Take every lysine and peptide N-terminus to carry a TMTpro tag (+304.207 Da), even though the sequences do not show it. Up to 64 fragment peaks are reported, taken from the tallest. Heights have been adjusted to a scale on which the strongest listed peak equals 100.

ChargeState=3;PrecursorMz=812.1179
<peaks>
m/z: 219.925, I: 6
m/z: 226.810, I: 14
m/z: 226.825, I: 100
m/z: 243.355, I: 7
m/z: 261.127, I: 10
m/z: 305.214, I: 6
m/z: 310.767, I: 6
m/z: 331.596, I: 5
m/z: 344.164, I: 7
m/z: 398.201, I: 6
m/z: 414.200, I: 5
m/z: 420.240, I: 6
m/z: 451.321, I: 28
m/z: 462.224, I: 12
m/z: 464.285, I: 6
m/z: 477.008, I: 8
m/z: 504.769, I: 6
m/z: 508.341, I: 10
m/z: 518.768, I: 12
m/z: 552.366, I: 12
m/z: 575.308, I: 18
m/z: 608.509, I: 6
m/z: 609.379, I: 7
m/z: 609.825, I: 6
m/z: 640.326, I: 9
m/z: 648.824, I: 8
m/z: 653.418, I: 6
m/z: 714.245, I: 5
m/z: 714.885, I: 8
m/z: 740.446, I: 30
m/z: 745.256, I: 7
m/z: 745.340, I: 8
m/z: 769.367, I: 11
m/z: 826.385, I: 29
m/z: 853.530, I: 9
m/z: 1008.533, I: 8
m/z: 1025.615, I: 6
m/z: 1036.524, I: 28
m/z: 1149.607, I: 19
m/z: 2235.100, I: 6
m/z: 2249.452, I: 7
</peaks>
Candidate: DGYEGPILM[Oxidation]LTALSTTK, 99%
Modifications: oxidation on M9
Elemental formula: C96[13C]14H182N20[15N]4O34S
Theoretical neutral mass: 2433.3322 Da
Precursor mass error: -0.1 ppm
Precursor neutral mass: 2433.332 Da
Annotated peaks: 740.446 y(4), 826.385 b(5), 1036.524 b(7), 451.321 y(1), 1149.607 b(8), 552.366 y(2), 769.367 b(4), 853.530 y(5), 640.326 b(3), 1008.533 a(7), 1025.615 y(7), 653.418 y(3), 420.240 b(1), 305.214 whole tag

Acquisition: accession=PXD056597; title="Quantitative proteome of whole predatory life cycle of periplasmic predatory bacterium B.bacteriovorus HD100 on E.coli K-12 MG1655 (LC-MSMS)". Source organism: Bdellovibrio bacteriovorus HD100. Experimental condition: strain: HD100 and K-12 MG1655; material: cell pellet; genotype: wild type; medium: Ca/HEPES buffer. Proteolytic enzyme: trypsin. The measurements were made on Orbitrap Fusion Lumos.